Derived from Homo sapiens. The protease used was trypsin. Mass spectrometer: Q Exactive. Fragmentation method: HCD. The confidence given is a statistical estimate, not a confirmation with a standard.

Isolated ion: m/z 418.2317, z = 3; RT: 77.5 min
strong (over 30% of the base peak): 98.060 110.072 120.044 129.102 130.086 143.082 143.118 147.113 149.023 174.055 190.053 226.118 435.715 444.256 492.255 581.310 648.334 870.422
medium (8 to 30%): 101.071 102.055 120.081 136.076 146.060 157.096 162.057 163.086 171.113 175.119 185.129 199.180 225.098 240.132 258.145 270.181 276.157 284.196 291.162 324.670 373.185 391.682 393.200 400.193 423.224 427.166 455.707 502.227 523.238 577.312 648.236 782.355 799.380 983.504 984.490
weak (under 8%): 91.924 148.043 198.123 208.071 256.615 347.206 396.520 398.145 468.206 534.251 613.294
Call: VGIIAW[+31.9898]HPTAR
Probability: 0.90
Mods: dioxidation on W6 | Chemical formula: C57H89N17O15 | Error: +0.7 ppm | Intensity explained: 39% | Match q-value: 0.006 | Protein match: Coronin-1B (CORO1B, Q9BR76) | Position in protein: 135-145 | Precursor neutral mass: 1251.673 Da | Order not shown by the fragments: T9-A10
Marked peaks: y1 (175.119) | y3 (347.206) | y4 (444.256) | y5 (581.310) | y5++ (291.162) | y6 (799.380) | y6++ (400.193) | y7 (870.422) | y7++ (435.715) | y8 (983.504) | y8++ (492.255) | y10++ (577.312) | b2 (157.096) | b3 (270.181) | y6-NH3 (782.355) | y6-NH3++ (391.682) | a2 (129.102) | int(GII) (284.196) | immonium H (110.072)